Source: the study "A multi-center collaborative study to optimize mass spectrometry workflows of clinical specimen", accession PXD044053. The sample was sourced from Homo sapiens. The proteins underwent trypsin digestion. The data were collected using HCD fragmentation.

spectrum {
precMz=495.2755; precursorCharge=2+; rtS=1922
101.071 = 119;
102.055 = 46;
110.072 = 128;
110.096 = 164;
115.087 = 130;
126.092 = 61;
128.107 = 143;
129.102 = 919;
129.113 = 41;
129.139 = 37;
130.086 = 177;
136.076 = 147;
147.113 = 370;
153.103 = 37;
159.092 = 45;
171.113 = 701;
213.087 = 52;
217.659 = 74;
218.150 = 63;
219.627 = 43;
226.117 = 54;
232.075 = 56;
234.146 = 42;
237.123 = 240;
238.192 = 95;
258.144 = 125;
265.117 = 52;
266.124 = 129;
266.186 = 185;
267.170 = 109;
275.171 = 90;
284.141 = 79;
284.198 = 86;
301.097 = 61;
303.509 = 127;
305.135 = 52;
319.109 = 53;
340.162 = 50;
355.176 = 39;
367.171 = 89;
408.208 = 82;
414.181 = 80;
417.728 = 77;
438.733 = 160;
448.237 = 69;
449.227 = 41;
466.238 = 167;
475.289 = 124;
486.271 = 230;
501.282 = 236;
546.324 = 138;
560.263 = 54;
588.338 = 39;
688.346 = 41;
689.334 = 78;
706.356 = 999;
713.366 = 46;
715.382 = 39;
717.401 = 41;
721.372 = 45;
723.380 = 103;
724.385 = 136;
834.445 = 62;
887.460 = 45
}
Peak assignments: 147.113 -> y(1) +K, 275.171 -> y(2) +Q, 475.289 -> y(4) +SL, 546.324 -> y(5) +A, 706.356 -> y(6) +C(+57.02), 834.445 -> y(7) +K, 417.728 -> y(7)(2+), 284.198 -> b(2) +(+42.01)-LK, 715.382 -> b(6), 129.102 -> y(1)-H2O, 130.086 -> y(1)-NH3, 258.144 -> y(2)-NH3, 688.346 -> y(6)-H2O, 689.334 -> y(6)-NH3, 266.186 -> b(2)-H2O, 267.170 -> b(2)-NH3, 128.107 -> a(1), 486.271 -> precursor-H2O(2+), 301.097 -> internal-C(+57.02)AS-H2O, 319.109 -> internal-C(+57.02)AS, 101.071 -> Q immonium
Sequence: (+42.01)-LKC(+57.02)ASLQK (prob. 0.85) or other (prob. 0.15)
Elemental formula: C42H76N12O13S
Calculated mass: 988.5376 Da
Mass error: -1.1 ppm
Protein: Albumin (ALB, P02768)
Residues: 222-229
Taxon: Homo sapiens
Residues whose order the peaks leave open: S5-L6